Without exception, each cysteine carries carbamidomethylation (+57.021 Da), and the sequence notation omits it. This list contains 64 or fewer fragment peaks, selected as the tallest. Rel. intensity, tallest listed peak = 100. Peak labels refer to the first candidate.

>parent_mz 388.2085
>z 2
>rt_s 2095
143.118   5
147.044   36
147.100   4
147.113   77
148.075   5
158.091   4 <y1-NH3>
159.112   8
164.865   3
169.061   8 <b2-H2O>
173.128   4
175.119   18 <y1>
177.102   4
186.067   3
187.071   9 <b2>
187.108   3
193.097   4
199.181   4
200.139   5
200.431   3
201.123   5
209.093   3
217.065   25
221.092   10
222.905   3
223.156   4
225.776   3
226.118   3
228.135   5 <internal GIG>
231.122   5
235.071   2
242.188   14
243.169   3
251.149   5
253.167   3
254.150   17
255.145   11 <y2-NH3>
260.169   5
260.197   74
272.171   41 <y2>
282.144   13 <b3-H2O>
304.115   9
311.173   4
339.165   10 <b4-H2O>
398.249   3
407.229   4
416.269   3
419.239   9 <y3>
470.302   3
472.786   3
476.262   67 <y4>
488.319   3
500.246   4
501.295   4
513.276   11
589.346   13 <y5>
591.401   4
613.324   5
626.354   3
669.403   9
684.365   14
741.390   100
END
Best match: EGIGFPR (very high, 99%)
PTMs: none; Formula: C35H54N10O10; Error: +0.0 ppm; Share of listed intensity explained: 28%; Cleavages seen: 5 of 6; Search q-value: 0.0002; Measured neutral mass: 774.402 Da; Residues whose order the peaks leave open: E1-G2

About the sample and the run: The sample under study is from Bos taurus. Sample details: material: anterior pituitary; time: 21 weeks of age. Enzyme used for proteolysis: trypsin. Mass spectrometer Q Exactive HF, fragmentation HCD.